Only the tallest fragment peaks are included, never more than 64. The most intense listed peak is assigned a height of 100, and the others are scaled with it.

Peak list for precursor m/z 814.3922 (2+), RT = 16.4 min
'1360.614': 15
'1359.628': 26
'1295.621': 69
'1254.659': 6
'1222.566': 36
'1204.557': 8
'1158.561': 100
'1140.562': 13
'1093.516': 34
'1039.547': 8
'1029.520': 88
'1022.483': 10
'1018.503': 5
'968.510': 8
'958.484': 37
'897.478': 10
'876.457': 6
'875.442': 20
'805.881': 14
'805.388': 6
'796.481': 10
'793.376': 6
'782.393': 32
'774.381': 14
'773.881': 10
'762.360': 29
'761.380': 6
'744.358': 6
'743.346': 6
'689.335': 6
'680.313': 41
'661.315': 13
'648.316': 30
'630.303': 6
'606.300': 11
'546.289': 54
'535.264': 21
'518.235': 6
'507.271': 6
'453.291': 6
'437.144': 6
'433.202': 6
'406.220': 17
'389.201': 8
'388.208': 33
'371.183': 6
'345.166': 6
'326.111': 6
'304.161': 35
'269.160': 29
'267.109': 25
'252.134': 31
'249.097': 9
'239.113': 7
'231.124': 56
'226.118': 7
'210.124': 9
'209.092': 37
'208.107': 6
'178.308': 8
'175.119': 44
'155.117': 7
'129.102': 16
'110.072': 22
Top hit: [Delta:H(2)C(2)]-NKHEAM[Oxidation]ITDLEER
ID confidence: 0.85
Competing matches: none found
Modified residues: an acetaldehyde adduct on the N-terminus and oxidation on M6 | Error: +1.6 ppm | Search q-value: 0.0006
Fragment ions: 110.072 is imm. H, 175.119 is y1, 239.113 is HE-CO internal, 249.097 is HE-H2O internal, 252.134 is b2-NH3, 267.109 is HE internal, 269.160 is b2, 304.161 is y2, 388.208 is b3-H2O, 406.220 is b3, 433.202 is y3, 507.271 is a4, 518.235 is b4-NH3, 535.264 is b4, 546.289 is y4, 606.300 is b5, 648.316 is y11-CH4SO 2+, 661.315 is y5, 680.313 is y11 2+, 689.335 is b6-CH4SO, 744.358 is y12 2+, 762.360 is y6, 782.393 is prec-CH4SO 2+, 805.388 is prec-H2O 2+, 805.881 is prec-NH3 2+, 875.442 is y7, 958.484 is y8-CH4SO, 1022.483 is y8, 1029.520 is y9-CH4SO, 1093.516 is y9, 1158.561 is y10-CH4SO, 1204.557 is y10-H2O, 1222.566 is y10, 1295.621 is y11-CH4SO, 1359.628 is y11

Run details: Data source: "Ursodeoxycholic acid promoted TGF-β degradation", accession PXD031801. Sample: Mus musculus. Proteolysis: trypsin. Fragmentation was carried out by HCD, with Orbitrap Fusion Lumos as the instrument.